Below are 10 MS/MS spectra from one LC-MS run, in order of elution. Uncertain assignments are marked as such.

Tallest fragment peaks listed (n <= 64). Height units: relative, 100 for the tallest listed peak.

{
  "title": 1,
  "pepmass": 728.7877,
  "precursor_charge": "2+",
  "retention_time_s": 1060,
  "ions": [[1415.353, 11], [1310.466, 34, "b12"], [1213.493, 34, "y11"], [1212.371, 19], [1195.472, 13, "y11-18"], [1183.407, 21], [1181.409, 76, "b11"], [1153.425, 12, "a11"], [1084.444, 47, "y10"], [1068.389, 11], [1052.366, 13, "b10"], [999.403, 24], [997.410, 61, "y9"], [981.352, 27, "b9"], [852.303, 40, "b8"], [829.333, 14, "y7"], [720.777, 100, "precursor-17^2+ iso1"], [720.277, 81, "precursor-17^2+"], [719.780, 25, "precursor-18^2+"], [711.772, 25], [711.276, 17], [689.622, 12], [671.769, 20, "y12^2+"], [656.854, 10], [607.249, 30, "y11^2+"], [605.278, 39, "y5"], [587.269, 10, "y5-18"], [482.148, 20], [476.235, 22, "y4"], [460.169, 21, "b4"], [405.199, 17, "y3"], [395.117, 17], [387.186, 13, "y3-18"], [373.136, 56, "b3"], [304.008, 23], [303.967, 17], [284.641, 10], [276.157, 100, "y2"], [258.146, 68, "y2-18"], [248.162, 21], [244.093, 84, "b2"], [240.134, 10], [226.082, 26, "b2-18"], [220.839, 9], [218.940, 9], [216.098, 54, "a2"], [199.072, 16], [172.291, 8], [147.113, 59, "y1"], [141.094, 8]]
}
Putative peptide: NEESPASDEAEEK with a sodium ion in place of a proton (+21.982 Da) (unlocalised)
Estimated confidence: 90%

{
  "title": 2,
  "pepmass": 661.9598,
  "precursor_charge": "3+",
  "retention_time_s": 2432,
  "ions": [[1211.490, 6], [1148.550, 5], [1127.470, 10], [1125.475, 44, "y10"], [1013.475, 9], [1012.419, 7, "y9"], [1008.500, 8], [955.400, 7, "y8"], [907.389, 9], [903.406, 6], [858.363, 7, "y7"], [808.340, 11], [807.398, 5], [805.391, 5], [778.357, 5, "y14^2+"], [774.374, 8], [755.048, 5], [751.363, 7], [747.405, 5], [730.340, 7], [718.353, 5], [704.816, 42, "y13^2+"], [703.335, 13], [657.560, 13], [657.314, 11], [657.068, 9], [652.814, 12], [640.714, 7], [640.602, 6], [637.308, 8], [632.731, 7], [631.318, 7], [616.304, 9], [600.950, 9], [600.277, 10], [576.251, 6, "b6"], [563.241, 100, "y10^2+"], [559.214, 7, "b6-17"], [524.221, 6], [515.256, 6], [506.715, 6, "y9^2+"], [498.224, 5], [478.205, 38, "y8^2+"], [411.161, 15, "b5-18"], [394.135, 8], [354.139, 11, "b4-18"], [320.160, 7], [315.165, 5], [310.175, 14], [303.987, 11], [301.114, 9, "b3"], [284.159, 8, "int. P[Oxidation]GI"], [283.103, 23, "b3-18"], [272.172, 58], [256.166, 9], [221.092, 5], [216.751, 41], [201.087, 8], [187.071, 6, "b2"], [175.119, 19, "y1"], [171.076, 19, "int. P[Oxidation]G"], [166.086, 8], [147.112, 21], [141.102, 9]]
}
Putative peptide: EGNAGFP[Oxidation]GIP[Oxidation]GPP[Oxidation]GHSC[Carbamidomethyl]ER
Estimated confidence: 70%
Also possible: other (prob. 30%)

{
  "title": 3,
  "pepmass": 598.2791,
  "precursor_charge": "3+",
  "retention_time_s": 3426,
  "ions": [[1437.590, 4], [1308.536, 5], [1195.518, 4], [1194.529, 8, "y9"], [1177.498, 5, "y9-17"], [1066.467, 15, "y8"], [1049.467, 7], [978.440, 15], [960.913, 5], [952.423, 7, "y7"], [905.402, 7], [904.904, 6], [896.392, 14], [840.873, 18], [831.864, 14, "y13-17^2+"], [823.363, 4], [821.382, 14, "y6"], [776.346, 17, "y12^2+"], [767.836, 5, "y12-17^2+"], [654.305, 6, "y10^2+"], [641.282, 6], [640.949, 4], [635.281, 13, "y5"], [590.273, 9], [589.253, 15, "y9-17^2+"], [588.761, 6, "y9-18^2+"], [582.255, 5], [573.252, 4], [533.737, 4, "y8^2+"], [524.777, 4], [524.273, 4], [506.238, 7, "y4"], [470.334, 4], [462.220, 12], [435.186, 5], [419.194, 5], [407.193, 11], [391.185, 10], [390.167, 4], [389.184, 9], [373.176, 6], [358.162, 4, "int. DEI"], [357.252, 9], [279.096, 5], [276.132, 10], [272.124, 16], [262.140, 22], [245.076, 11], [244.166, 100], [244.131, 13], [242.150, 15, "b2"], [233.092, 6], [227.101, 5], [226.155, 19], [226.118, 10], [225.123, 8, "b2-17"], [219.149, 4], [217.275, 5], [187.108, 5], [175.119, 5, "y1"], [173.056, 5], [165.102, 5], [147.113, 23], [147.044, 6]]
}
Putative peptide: LQDEIQNMK[Carboxymethyl]EEMAR
Estimated confidence: 75%
Also possible: other (prob. 25%)

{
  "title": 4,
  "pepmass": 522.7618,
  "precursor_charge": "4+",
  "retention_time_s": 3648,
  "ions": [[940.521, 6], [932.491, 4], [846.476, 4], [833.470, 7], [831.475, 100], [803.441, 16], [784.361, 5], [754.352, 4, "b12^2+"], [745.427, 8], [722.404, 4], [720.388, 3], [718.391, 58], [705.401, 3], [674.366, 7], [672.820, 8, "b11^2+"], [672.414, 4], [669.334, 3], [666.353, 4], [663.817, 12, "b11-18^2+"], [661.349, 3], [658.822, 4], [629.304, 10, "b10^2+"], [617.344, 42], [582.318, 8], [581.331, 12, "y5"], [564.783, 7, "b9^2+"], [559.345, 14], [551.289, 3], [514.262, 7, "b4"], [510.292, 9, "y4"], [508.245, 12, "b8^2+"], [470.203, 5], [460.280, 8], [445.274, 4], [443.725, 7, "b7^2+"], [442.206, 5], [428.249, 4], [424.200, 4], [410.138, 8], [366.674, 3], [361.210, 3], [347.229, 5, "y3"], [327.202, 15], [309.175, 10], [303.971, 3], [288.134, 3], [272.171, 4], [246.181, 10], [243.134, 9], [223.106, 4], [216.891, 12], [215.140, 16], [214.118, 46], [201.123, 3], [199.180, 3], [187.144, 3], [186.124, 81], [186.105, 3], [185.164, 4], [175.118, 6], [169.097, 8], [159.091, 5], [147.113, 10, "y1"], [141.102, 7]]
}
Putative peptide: ERIDTRN[Deamidated]ELESYAYSLK
Estimated confidence: 40%
Also possible: other (prob. 60%)

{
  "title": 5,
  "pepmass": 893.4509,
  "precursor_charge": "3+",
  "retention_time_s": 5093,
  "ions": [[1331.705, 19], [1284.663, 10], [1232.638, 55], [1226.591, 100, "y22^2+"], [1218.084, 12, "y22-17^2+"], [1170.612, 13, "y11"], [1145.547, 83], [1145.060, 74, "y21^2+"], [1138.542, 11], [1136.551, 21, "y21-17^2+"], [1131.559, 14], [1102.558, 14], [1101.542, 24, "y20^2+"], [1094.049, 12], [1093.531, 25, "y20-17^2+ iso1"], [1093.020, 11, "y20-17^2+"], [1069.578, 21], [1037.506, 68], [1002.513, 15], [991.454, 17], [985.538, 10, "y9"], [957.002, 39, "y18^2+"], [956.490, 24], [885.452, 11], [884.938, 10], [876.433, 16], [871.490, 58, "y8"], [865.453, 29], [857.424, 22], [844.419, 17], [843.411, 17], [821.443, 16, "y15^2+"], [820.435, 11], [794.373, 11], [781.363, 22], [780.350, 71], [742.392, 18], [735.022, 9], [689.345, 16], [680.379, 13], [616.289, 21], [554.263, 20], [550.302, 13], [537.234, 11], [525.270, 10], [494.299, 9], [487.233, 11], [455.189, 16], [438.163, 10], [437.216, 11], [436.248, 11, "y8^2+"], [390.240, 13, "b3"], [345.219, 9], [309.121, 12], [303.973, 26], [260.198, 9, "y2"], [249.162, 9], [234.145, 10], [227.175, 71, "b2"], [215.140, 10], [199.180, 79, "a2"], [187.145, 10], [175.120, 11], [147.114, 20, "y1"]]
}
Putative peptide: ILYSQ[Deamidated]C[Carbamidomethyl]GDVMRALGQNPTNAEVLK
Estimated confidence: 85%
Also possible: other (prob. 15%)
PTMs: deamidation on Q5 and carbamidomethylation on C6
Formula: C114H188N32O38S2
Calculated monoisotopic mass: 2677.3204 Da
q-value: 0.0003
Protein's organism: Bos taurus

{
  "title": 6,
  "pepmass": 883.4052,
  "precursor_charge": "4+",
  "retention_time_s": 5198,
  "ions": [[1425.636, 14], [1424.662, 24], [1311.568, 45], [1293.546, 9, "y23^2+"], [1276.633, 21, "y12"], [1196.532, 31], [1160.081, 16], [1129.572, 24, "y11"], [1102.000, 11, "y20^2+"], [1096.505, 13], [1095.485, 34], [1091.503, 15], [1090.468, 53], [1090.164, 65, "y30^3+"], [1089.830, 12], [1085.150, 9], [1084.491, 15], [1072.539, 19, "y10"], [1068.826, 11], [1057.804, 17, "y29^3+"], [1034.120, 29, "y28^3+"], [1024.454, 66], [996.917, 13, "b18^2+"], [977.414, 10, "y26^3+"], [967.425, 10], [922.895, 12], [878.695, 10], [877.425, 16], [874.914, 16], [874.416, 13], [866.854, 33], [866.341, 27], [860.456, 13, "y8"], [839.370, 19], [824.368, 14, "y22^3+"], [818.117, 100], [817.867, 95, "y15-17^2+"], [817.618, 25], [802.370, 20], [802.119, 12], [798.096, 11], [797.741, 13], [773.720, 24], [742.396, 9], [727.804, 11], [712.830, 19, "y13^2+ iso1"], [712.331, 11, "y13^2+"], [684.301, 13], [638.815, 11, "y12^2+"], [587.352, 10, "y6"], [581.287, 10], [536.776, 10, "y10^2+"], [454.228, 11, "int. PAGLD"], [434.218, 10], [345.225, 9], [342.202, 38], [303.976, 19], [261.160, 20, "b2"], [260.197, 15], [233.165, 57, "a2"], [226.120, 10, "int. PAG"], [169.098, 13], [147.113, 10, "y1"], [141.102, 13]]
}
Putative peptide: LFPAGLDQTDMHGDSEYN[Deamidated]IM[Oxidation]FGPDIC[Carbamidomethyl]GPGTKK via the M+2 peak
Estimated confidence: 65%
Also possible: LFPAGLDQTDMHGDSEYNIM[Oxidation]FGPDIC[Carbamidomethyl]GPGTKK via the M+3 peak (prob. 20%); other (prob. 15%)

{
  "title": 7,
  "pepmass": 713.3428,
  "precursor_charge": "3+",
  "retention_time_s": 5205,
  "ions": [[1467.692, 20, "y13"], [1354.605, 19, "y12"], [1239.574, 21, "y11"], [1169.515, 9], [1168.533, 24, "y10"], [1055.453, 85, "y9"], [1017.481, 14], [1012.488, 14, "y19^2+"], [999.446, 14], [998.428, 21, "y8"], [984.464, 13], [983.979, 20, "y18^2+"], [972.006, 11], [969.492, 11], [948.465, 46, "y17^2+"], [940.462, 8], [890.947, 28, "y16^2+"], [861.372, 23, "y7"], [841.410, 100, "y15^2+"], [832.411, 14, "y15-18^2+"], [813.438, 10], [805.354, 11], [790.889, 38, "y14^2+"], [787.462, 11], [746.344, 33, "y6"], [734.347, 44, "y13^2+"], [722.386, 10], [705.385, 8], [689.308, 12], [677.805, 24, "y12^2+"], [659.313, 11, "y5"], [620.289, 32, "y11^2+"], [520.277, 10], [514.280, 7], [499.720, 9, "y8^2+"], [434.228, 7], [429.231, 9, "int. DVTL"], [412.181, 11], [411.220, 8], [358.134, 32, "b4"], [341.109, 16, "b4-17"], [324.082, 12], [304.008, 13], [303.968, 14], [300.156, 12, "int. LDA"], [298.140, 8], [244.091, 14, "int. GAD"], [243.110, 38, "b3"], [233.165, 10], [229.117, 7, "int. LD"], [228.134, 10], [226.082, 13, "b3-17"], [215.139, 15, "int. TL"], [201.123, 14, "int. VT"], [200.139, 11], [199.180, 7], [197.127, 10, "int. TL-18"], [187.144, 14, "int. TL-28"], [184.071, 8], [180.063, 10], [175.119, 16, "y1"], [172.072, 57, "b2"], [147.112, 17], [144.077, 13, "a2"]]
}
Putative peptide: NGADVTLLDALGHDSSYYAR
Estimated confidence: 95%
PTMs: none
Formula: C92H140N26O33
Calculated monoisotopic mass: 2137.0076 Da
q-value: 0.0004
Protein's organism: Bos taurus

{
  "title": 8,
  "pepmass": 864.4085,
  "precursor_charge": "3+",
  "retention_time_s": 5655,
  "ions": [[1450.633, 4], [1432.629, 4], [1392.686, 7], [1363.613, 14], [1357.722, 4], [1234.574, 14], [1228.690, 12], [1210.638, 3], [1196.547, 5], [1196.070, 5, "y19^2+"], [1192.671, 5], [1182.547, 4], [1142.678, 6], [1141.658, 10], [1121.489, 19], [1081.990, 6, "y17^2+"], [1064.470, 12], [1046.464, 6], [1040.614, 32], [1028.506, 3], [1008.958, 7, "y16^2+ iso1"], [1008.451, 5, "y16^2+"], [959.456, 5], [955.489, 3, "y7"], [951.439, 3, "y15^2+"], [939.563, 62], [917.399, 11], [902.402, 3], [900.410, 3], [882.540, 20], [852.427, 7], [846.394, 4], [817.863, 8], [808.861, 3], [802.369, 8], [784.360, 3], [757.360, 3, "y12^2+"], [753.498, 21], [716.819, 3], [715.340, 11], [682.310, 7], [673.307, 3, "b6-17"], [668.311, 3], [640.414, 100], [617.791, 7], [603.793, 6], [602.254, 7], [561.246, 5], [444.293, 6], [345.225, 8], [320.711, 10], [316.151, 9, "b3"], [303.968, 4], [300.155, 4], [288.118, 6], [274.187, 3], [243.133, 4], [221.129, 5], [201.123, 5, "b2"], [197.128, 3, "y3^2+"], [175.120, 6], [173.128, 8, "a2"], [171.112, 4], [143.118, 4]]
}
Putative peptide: SLDLFNC[Carbamidomethyl]EVTN[Deamidated]LNDYRENVFK
Estimated confidence: 40%
Also possible: SLDLFNC[Carbamidomethyl]EVTNLN[Deamidated]DYRENVFK (prob. 30%); other (prob. 30%)

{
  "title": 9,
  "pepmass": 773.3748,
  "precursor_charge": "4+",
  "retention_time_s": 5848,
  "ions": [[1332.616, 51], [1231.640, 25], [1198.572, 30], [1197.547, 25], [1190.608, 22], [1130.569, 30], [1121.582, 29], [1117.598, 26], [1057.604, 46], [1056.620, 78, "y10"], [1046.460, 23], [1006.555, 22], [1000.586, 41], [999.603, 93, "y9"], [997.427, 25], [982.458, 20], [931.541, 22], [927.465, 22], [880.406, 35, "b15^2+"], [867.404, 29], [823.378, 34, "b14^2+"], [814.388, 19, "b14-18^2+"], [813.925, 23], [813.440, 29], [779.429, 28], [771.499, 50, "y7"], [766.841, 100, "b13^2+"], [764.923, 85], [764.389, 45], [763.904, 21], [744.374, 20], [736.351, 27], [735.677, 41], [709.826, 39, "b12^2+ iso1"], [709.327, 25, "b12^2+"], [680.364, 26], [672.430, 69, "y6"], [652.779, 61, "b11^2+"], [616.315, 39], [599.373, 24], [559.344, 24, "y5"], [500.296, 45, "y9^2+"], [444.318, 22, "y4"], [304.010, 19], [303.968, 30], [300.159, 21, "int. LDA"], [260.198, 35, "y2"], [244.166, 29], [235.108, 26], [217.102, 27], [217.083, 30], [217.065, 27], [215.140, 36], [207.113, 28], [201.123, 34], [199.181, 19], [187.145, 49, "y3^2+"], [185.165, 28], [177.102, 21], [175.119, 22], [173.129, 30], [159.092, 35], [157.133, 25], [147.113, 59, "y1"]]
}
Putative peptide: TGDKPHM[Oxidation]QTYEIDLNNC[Carbamidomethyl]GPMVLDALIK via the M+1 peak
Estimated confidence: 75%
Also possible: TGDKP[Oxidation]HMQTYEIDLNNC[Carbamidomethyl]GPMVLDALIK via the M+1 peak (prob. 20%)
Protein's organism: Bos taurus

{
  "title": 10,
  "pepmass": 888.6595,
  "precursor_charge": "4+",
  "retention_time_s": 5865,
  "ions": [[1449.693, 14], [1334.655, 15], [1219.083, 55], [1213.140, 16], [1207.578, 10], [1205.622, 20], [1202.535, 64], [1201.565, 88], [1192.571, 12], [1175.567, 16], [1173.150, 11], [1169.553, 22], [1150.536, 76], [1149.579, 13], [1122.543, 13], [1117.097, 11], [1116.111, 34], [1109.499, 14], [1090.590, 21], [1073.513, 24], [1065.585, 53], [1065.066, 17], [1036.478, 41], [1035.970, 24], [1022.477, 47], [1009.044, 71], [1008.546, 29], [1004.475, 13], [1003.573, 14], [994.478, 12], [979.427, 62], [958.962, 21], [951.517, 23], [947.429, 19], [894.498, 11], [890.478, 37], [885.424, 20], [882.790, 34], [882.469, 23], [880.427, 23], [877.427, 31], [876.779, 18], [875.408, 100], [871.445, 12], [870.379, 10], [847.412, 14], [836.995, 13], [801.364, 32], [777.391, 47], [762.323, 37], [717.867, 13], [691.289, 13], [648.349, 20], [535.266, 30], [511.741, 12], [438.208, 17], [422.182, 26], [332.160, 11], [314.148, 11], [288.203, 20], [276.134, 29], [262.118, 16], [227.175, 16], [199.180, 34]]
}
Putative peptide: no peptide assigned

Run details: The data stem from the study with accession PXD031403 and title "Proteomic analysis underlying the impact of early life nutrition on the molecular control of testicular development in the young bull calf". The biological source of the sample is Bos taurus. Sample details: material: testes parenchyma. The protease used was trypsin. Acquisition details: instrument Q Exactive, fragmentation HCD.